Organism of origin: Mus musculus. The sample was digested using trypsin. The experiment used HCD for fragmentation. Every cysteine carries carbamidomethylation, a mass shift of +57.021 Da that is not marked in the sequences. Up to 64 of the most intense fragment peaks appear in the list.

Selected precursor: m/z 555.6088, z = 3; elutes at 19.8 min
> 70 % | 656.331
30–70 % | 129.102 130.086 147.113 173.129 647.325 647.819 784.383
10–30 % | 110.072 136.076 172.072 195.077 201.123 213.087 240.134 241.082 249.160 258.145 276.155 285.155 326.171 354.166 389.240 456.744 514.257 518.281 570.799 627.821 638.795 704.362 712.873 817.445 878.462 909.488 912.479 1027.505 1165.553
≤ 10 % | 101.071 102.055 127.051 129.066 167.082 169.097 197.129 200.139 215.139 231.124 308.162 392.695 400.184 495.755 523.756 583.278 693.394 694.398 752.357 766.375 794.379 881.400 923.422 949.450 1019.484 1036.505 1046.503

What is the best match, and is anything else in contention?
[-17.0265]-QEIGNLDKHEELEK (near certain)

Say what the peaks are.
101.071 imm. Q
102.055 imm. E
110.072 imm. H
129.102 y1-H2O
130.086 y1-NH3
147.113 y1
172.072 int(GN)
213.087 a2
241.082 b2
258.145 y2-H2O
276.155 y2
285.155 int(IGN)
326.171 a3
354.166 b3
389.240 y3
392.695 y6²⁺
400.184 int(GNLD)
456.744 y7²⁺
514.257 y8²⁺
518.281 y4
570.799 y9²⁺
627.821 y10²⁺
638.795 b11²⁺
647.325 y5
647.819 y11-NH3²⁺
656.331 y11²⁺
704.362 y12-NH3²⁺
712.873 y12²⁺
766.375 y6-H2O
784.383 y6
912.479 y7
1027.505 y8

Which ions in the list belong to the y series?
y1, y2, y3, y4, y5, y6, y7, y8, y9, y10, y11 and y12.

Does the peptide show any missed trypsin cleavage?
missed=1; after K8.

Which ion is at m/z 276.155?
m/z 276.155 = y2; the last 2 residues (EK), charge 1+.